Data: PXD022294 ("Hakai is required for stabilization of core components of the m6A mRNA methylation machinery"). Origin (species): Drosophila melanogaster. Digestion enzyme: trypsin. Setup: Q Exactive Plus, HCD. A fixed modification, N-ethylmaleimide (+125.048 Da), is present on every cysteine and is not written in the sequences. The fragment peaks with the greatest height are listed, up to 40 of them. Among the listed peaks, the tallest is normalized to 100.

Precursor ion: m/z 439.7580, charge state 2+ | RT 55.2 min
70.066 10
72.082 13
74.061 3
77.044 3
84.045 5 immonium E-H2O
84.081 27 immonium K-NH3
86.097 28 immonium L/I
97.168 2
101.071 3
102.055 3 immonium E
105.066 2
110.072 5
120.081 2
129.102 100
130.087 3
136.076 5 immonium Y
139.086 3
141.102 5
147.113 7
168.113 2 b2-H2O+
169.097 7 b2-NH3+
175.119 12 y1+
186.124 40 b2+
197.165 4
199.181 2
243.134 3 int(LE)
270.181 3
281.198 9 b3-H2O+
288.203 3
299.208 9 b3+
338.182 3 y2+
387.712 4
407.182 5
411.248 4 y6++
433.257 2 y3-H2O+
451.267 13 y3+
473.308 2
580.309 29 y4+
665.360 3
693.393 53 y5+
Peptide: GKLEIYR
Confidence: secure
PTMs: none; Chemical formula: C40H67N11O11; Share of listed intensity explained: 58%; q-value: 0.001; Source protein: Nuclear pore complex protein Nup214 (Nup214, Q9W1X4); Position in protein: 688-694; Residues whose order the peaks leave open: none